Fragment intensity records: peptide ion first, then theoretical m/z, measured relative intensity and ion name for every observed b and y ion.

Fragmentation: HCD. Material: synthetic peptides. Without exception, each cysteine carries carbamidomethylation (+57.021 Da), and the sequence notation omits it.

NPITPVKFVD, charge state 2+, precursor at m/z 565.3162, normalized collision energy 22
134.04 15 y1;
212.10 25 b2;
233.11 15 y2;
325.19 74 b3;
352.70 11 y6++;
380.18 5 y3;
403.23 3 y7++;
426.23 61 b4;
449.26 25 b8++;
459.77 8 y8++;
498.80 83 b9++;
508.29 55 y9++;
607.34 2 y5;
622.36 5 b6;
704.40 100 y6;
750.45 5 b7;
805.45 83 y7;
897.52 18 b8;
918.53 17 y8;
996.59 6 b9

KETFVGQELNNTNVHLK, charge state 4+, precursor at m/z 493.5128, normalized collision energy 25
147.11 12 y1;
258.14 22 b2;
260.20 8 y2;
303.17 7 b5++;
331.68 5 b6++;
351.53 2 y9+++;
356.21 2 y6++;
359.19 6 b3;
394.55 1 y10+++;
395.71 2 b7++;
397.26 12 y3;
413.23 8 y7++;
437.23 3 y11+++;
456.24 3 y12+++;
460.23 3 b8++;
470.25 27 y8++;
489.26 7 y13+++;
496.32 5 y4;
506.26 100 b4;
526.80 37 y9++;
571.97 4 y15+++;
573.79 39 b10++;
591.32 47 y10++;
605.33 43 b5;
610.37 11 y5;
655.35 12 y11++;
662.35 18 b6;
683.86 48 y12++;
711.41 11 y6;
733.39 2 y13++;
790.41 10 b7;
825.46 11 y7;
857.45 5 y15++;
919.45 6 b8;
939.50 14 y8;
1052.58 4 y9;
1181.63 2 y10

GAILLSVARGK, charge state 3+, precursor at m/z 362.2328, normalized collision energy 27
129.07 10 b2;
147.11 2 y1;
204.13 1 y2;
242.15 12 b3;
265.67 3 y5++;
309.19 14 y6++;
355.23 1 b4;
360.24 2 y3;
365.73 34 y7++;
422.27 25 y8++;
431.27 20 y4;
478.82 7 y9++;
530.34 23 y5;
617.37 100 y6;
730.46 39 y7;
843.54 5 y8

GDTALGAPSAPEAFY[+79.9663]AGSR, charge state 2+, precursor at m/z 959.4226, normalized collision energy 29
175.12 1 y1;
274.10 6 b3;
319.17 3 y3;
345.14 13 b4;
390.21 3 y4;
458.22 7 b5;
515.25 6 b6;
539.22 4 y9++;
586.28 24 b7;
633.24 4 y5;
666.78 19 y12++;
702.30 4 y13++;
780.31 5 y6;
787.36 2 y15++;
841.41 3 b10;
851.34 7 y7;
980.39 2 y8;
1077.44 40 y9;
1148.48 8 y10;
1332.56 100 y12;
1403.60 5 y13;
1460.62 21 y14;
1573.70 3 y15

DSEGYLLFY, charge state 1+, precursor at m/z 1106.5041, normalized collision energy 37
182.08 20 y1;
203.07 66 b2;
329.15 38 y2;
332.11 37 b3;
389.13 100 b4;
552.19 40 b5;
665.28 11 b6

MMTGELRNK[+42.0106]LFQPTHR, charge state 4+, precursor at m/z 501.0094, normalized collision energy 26
175.12 7 y1;
255.64 13 y4++;
263.09 13 b2;
364.14 2 b3;
393.21 3 y6++;
413.23 6 y3;
510.28 100 y4;
546.63 6 y13+++;
552.27 15 b9++;
580.32 46 y14+++;
608.81 10 b10++;
624.00 21 y15+++;
638.34 19 y5;
669.87 2 y10++;
726.42 6 y11++;
785.41 18 y6;
790.94 3 y12++;
819.45 26 y13++;
869.97 12 y14++

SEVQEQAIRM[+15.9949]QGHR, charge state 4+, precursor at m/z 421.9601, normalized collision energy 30
175.12 42 y1;
217.08 100 b2;
312.18 5 y2;
316.15 14 b3;
369.20 21 y3;
400.70 38 y6++;
444.21 8 b4;
457.24 46 y7++;
490.25 7 y12+++;
492.76 85 y8++;
497.26 10 y4;
533.27 42 y13+++;
556.79 41 y9++;
573.25 6 b5;
594.79 4 b10++;
621.31 94 y10++;
685.34 48 y11++